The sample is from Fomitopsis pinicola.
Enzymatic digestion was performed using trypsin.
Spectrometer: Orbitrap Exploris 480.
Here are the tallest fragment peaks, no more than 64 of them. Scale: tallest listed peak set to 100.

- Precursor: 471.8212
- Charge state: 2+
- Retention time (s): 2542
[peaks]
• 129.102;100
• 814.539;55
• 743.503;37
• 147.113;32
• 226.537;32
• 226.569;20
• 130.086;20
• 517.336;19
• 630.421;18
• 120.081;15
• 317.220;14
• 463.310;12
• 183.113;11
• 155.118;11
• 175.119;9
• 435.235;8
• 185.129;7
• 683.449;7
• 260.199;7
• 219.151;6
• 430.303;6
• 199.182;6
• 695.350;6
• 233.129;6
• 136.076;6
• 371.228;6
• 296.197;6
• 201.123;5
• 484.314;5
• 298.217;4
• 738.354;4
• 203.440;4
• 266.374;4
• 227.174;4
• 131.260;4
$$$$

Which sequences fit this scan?
1) KALLSLGLK (99%)

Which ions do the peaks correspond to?
m/z 129.102: y1-H2O
m/z 130.086: y1-NH3
m/z 147.113: y1
m/z 183.113: b2-NH3
m/z 185.129: int(AL)
m/z 199.182: int(LL-CO)
m/z 201.123: int(LS)
m/z 227.174: int(LL)
m/z 260.199: y2
m/z 296.197: b3-NH3
m/z 317.220: y3
m/z 371.228: int(LSLG)
m/z 430.303: y4
m/z 463.310: precursor-NH3(2+)
m/z 517.336: y5
m/z 630.421: y6
m/z 683.449: b7
m/z 743.503: y7
m/z 814.539: y8

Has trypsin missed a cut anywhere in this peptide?
The enzyme failed to cut after K1, giving a count of 1.

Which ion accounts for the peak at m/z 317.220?
The ion observed at m/z 317.220 is y3. It represents the last 3 residues (GLK), charge 1+.

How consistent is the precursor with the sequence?
Theory gives m/z 471.8210; the error is then +0.5 ppm.